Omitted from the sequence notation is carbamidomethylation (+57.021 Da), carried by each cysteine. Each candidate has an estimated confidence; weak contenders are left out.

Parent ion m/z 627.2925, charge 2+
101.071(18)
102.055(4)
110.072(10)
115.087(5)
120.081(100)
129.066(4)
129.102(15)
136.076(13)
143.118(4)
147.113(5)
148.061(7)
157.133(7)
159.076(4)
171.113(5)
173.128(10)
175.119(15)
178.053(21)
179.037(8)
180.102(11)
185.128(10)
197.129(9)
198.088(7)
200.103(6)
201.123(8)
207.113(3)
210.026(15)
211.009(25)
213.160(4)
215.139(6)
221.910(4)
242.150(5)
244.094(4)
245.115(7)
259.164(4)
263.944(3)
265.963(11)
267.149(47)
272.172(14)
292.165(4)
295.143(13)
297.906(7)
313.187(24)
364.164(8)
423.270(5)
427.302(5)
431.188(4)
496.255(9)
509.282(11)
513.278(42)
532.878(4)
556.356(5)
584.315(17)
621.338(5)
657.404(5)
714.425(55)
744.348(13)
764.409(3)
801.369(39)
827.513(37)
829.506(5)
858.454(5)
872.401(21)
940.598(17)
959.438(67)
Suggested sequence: FFSAGCAPGSPR
Assignment confidence: high
Runners-up: none
Modified residues: only the fixed ones | Explained intensity: 48% | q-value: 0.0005 | Protein: Serotransferrin (TF, Q29443) | Measured neutral mass: 1252.570 Da
Labelled peaks: 101.071 = int(AG-CO), 120.081 = Imm-F, 129.066 = int(AG), 159.076 = int(SA), 175.119 = y1, 267.149 = a2, 272.172 = y2, 295.143 = b2, 364.164 = b3-H2O, 496.255 = y5-NH3, 513.278 = y5, 584.315 = y6, 744.348 = y7, 801.369 = y8, 872.401 = y9, 959.438 = y10

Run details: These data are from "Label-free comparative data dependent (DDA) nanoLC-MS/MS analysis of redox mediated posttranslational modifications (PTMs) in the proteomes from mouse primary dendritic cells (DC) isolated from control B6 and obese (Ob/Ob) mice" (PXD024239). The sample was sourced from Mus musculus. Enzyme used for proteolysis: trypsin. Data were collected on Q Exactive HF.